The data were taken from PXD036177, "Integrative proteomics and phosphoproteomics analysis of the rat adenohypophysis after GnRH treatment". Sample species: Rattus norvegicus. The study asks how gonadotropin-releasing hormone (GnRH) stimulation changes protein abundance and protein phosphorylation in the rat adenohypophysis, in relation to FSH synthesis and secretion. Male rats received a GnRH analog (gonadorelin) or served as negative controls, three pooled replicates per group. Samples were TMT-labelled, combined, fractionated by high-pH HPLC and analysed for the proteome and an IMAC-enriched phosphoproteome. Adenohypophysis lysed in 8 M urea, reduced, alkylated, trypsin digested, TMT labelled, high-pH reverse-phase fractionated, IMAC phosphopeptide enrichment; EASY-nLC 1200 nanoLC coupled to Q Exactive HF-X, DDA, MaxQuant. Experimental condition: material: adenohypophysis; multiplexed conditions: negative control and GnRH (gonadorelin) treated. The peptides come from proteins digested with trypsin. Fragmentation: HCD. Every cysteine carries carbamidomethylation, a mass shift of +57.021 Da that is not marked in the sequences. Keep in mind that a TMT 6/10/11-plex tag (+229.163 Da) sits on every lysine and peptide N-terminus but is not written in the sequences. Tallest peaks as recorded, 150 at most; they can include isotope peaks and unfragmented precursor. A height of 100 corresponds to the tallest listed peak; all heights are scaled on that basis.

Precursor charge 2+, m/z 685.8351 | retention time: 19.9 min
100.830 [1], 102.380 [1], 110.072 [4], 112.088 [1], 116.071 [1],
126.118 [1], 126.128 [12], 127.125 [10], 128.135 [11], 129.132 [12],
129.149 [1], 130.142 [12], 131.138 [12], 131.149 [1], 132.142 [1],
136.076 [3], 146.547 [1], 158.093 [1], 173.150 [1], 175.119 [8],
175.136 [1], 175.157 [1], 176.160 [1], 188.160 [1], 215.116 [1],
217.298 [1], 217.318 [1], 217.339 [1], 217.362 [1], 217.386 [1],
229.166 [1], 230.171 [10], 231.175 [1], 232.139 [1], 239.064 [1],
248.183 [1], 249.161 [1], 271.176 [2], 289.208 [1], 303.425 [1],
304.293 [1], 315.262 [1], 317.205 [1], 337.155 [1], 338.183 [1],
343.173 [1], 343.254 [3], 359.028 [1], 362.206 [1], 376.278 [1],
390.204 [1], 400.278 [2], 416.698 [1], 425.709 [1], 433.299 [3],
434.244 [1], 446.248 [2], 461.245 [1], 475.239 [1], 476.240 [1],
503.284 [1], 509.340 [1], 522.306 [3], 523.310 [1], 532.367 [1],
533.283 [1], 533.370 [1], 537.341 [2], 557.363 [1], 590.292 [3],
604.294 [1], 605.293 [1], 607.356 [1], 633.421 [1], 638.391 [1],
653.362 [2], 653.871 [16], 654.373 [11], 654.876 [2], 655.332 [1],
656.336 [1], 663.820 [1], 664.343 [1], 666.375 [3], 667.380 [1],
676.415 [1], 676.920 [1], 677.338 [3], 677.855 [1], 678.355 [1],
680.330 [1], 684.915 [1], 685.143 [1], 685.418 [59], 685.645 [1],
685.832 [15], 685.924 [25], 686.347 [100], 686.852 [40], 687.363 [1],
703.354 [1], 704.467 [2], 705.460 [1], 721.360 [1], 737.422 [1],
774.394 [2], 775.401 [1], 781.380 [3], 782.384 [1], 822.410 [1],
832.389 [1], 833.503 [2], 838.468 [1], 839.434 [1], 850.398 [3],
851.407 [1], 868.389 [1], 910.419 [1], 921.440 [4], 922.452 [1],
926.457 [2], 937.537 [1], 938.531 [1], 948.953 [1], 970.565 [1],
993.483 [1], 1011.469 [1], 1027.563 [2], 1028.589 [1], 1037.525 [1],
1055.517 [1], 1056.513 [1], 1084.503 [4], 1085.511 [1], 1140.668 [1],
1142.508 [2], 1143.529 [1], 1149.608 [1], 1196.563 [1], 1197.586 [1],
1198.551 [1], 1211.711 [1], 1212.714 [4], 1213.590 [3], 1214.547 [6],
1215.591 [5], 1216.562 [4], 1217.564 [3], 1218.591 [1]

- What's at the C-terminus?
  Arginine (R)

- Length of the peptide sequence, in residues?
  The peptide has 9 residues.

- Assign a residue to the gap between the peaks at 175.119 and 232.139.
  With a residue mass of 57.021, glycine (G) matches the gap of 57.020.

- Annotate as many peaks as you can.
  y1 +R (175.12), y2 +G (232.14), y4 +TQ (461.25), y5 +E (590.29), y7 +YD (868.39), b1 +C (390.20), b2 +I (503.28), b4 +YD (781.38), b5 +E (910.42), b6 +T (1011.47), b8 +QG (1196.56), y1-NH3 (158.09), y2-NH3 (215.12), y3-NH3 (343.17), a1 (362.21), precursor^2 (685.83), imm R-NH3 (112.09), imm Y (136.08), intact tag (230.17), tag reporter (126.12), tag reporter (126.13), tag reporter (127.13), tag reporter (128.14), tag reporter (129.13), tag reporter (130.14), tag reporter (131.14), tag reporter (131.15), tag reporter isotope (132.14), intact tag isotope (231.18), b4 isotope (782.38)

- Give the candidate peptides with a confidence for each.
  1) CIYDETQGR - 99%
Another precursor seems to contribute: SESSTEAYIR, charge 2, m/z 686.35; its peaks: b2 (446.25), y4 (522.31), b3 (533.28), b5 (721.36), y7 (839.43), b6 (850.40), b7 (921.44), y8 (926.46), b8 (1084.50), b9 (1197.59)